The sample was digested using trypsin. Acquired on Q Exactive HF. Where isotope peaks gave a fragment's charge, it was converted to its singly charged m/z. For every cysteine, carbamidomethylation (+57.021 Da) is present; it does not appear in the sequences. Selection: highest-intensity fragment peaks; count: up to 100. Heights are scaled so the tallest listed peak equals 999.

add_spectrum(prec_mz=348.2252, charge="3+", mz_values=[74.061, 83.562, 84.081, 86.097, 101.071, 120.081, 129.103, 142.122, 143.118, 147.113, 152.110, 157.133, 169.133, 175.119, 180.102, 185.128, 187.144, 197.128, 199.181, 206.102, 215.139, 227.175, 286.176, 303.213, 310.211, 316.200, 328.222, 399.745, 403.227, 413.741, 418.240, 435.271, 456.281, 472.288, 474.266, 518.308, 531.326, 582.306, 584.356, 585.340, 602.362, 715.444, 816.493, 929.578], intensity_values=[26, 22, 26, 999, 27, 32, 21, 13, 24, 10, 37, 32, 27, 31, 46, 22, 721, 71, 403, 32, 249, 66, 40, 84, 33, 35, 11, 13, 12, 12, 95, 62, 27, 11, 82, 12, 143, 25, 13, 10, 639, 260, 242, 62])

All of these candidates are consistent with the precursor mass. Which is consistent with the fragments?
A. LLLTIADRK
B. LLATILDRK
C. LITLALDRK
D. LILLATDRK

C

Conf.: firm
Fragment annotation:
74.061  y1²⁺
84.081  imm K-NH3
86.097  imm L/I
129.103  y1-H2O
147.113  y1
152.110  y2²⁺
157.133  internal-LA-CO
185.128  internal-LA
187.144  internal-IT-CO
197.128  internal-IT-H2O
199.181  a2
215.139  internal-IT
227.175  b2
286.176  internal-TLA
303.213  y2
310.211  b3-H2O
328.222  b3
399.745  y7-H2O²⁺
418.240  y3
531.326  y4
584.356  y5-H2O
585.340  y5-NH3
602.362  y5
715.444  y6
816.493  y7
929.578  y8